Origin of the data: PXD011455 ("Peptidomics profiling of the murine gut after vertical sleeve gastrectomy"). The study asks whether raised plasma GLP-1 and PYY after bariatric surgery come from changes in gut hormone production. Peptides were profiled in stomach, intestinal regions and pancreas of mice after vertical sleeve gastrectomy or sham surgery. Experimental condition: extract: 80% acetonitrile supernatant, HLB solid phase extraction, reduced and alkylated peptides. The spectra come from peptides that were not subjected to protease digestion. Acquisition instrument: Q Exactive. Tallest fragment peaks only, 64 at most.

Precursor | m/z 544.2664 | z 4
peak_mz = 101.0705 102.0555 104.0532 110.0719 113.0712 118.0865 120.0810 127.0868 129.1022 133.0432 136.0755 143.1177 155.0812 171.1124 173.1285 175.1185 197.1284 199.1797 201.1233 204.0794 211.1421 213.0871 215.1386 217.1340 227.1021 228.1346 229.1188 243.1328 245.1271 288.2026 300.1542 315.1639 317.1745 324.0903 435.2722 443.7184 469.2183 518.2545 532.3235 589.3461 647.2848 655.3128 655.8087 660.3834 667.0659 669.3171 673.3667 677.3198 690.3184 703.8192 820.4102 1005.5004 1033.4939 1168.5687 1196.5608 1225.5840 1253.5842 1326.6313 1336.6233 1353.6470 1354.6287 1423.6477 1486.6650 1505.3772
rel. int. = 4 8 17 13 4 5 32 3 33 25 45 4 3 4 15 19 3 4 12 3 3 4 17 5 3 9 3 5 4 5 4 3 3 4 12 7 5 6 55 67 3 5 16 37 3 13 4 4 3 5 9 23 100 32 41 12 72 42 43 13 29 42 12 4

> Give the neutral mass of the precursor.
2173.036 Da, where the mass equals 4 times (m/z − 1.00728).

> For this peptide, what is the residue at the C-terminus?
R (arginine).

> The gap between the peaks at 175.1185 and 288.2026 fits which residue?
Gap of 113.0841 observed, consistent with residue mass 113.0841 for leucine or isoleucine (L/I).

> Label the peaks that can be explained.
175.1185 y1 +R, 288.2026 y2 +L, 435.2722 y3 +F, 532.3235 y4 +P, 589.3461 y5 +G, 660.3834 y6 +A, 820.4102 y7 +C(+57.02), 443.7184 b7(2+), 1033.4939 b8 +F, 1196.5608 b9 +Y, 1253.5842 b10 +G, 1354.6287 b11 +T, 1336.6233 b11-H2O, 1005.5004 a8, 1168.5687 a9, 1225.5840 a10, 1326.6313 a11, 127.0868 internal-GP-CO, 155.0812 internal-GP, 215.1386 internal-EL-CO, 217.1340 internal-PF-CO, 243.1328 internal-EL, 245.1271 internal-PF, 300.1542 internal-GEL, 102.0555 E immonium, 120.0810 F immonium, 133.0432 C(cam) immonium, 136.0755 Y immonium

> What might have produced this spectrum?
RC(+57.02)NRGELFYGTC(+57.02)AGPFLR
Confidence in the match: 99%

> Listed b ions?
b7, b8, b9, b10 and b11.